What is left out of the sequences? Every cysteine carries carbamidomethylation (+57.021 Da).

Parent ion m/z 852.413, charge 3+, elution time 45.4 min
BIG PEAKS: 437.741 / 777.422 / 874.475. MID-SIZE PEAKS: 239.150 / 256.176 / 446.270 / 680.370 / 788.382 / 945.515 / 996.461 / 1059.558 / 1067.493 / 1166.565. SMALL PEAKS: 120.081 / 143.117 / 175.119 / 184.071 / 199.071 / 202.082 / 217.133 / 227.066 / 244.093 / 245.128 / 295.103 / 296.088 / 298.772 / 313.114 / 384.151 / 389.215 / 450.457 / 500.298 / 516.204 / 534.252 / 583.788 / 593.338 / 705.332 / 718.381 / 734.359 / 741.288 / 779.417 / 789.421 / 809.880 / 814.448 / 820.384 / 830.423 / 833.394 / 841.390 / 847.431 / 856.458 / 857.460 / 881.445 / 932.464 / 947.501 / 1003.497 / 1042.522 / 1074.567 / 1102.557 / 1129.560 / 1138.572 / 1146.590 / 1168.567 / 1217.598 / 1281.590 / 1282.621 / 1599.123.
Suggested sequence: VRPFSM[Oxidation]FDAVDQSNAPPSFGTLR, 0.99
Chemical formula: C113H171N31O35S
Theoretical neutral mass: 2554.2275 Da
Explained intensity: 84%
Protein match: Apoptosis-stimulating of p53 protein 2 (TP53BP2, Q13625)
Location: 454-476
Organism: Homo sapiens
Order not shown by the fragments: V1-R2, P3-F4, S5-M6, F7-D8, G20-L22
Assignments: y1 at 175.119, y4 at 446.270, y5 at 593.338, y6 at 680.370, y7 at 777.422, y7²⁺ at 389.215, y8 at 874.475, y8²⁺ at 437.741, y9 at 945.515, y10 at 1059.558, y11 at 1146.590, b2 at 256.176, b4 at 500.298, b6 at 734.359, b8 at 996.461, b9 at 1067.493, b9²⁺ at 534.252, b10 at 1166.565, b10²⁺ at 583.788, b11 at 1281.590, b12²⁺ at 705.332, b15²⁺ at 841.390, y8-H2O at 856.458, y8-NH3 at 857.460, y10-NH3 at 1042.522, y11-NH3 at 1129.560, b2-NH3 at 239.150, b2-NH3²⁺ at 120.081, b8-CH4SO at 932.464, b9-CH4SO at 1003.497, b11-CH4SO at 1217.598, a10 at 1138.572, internal SN-H2O at 184.071, internal SN at 202.082, internal PF-CO at 217.133, internal DQ at 244.093, internal PF at 245.128, internal PFSM[Oxidation]FD at 741.288

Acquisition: Sample species: Homo sapiens. For digestion, trypsin was used. The spectra were recorded with HCD fragmentation.